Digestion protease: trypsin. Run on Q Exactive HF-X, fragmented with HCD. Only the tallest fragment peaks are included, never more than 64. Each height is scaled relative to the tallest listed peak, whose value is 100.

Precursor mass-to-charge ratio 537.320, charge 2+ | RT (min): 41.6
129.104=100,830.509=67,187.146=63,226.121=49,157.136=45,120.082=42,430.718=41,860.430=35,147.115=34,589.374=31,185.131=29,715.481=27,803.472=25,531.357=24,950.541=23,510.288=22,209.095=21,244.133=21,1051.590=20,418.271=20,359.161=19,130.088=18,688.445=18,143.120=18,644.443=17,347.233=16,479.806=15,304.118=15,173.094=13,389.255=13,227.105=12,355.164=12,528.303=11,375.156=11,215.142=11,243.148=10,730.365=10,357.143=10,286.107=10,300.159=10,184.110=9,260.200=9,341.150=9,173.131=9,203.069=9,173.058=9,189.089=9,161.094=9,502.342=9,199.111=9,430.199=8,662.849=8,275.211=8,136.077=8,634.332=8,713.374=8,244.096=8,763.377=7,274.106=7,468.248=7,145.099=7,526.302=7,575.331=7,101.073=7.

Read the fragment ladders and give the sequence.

At charge 2+, a precursor m/z of 537.320 gives a neutral mass of 1072.625 Da.

y series, C-terminal residue first, counted from water plus a proton (19.018):
y1 147.115: +128.097 = K
y2 260.200: +113.085 = L/I
y3 347.233: +87.033 = S
y4 418.271: +71.038 = A
y5 531.357: +113.086 = L/I
y6 644.443: +113.086 = L/I
y7 715.481: +71.038 = A
y8 830.509: +115.028 = D
From the last y ion to the intact peptide (MH+): 243.12 = a gap, perhaps D + K, or R + S

From a start of one proton (1.007), the b ions read from the N-terminal end:
b2 244.133: +243.126 = a gap, perhaps D + K, or R + S
b3 359.161: +115.028 = D
b4 430.199: +71.038 = A

So far the sequence reads [243.126]DALLASLK, with masses in place of the unread parts. Leu and Ile weigh the same, so both are written L.

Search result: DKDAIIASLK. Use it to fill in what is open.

243.126 Da is DK, whose residues add up to 243.122.
Calculated mass 1072.613 Da; observed 1072.625 Da.

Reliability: 0.99
Labelled peaks:
y1-H2O 129.10
y1-NH3 130.09
y1 147.12
b2-H2O 226.12
b2-NH3 227.11
b2 244.13
y2 260.20
DAI internal 300.16
b3-H2O 341.15
y3 347.23
b3 359.16
y4 418.27
b4 430.20
y9^2+ 479.81
y5 531.36
y6 644.44
y7 715.48
y8 830.51